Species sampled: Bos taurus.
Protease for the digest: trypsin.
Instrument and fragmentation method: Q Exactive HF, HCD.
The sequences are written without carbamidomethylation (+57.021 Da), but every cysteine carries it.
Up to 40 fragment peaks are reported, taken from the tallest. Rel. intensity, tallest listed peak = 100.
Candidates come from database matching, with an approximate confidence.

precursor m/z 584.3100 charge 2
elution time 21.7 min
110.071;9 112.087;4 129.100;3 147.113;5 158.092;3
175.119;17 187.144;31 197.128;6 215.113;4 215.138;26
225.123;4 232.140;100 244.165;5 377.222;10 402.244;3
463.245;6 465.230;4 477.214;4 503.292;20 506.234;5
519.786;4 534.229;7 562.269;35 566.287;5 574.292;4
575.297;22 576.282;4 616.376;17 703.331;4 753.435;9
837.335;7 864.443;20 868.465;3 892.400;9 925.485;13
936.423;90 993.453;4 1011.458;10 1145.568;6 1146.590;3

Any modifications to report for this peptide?
No, there is none to report.

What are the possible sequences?
1) ELGDHITNLR (confidence 99%)

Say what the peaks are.
  175.119 y1
  402.244 y3
  503.292 y4
  616.376 y5
  753.435 y6
  377.222 y6²⁺
  868.465 y7
  925.485 y8
  463.245 y8²⁺
  519.786 y9²⁺
  158.092 y1-NH3
  225.123 b2-H2O
  534.229 b5-H2O
  215.138 a2
  575.297 prec-H2O²⁺
  110.071 imm H
  112.087 imm R-NH3

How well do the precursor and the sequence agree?
theoretical_mz=584.3095; error=+0.9 ppm.